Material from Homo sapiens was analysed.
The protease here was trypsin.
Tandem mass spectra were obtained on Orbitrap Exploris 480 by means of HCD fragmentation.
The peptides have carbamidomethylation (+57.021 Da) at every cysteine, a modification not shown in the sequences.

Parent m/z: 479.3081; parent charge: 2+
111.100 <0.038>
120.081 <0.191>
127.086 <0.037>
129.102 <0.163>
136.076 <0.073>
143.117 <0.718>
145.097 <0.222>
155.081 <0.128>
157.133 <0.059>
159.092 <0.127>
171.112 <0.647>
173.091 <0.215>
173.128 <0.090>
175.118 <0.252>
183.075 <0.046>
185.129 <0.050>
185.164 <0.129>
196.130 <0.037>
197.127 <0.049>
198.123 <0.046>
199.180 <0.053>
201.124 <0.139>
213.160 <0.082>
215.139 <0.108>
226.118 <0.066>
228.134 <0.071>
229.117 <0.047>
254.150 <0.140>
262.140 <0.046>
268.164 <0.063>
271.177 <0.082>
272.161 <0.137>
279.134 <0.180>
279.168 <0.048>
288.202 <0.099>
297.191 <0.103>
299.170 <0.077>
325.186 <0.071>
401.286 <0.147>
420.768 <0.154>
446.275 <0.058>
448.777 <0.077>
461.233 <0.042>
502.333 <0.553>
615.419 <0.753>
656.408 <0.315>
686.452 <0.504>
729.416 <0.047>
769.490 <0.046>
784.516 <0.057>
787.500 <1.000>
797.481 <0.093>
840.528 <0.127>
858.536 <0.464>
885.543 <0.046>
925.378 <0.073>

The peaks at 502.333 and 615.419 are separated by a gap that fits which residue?
The peaks are 113.086 apart, matching leucine or isoleucine (L/I) with residue mass 113.084.

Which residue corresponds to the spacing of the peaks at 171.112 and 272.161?
That is a gap of 101.049, so it matches threonine (T) (residue mass 101.048).

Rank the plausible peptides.
VATALTLLR
ID confidence: 0.99

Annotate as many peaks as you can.
a2+ (143.12), int AT-CO (145.10), int AT-H2O (155.08), int AL-CO (157.13), b2+ (171.11), int AT (173.09), y1+ (175.12), int AL (185.13), int LT-H2O (197.13), int LT (215.14), b3-H2O+ (254.15), y2-NH3+ (271.18), b3+ (272.16), y2+ (288.20), b4-H2O+ (325.19), y3+ (401.29), y8-H2O++ (420.77), y4+ (502.33), y5+ (615.42), y6+ (686.45), y7-H2O+ (769.49), y7+ (787.50), y8-H2O+ (840.53), y8+ (858.54)

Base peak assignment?
m/z 787.500: y7+, the last 7 residues (TALTLLR), charge 1+.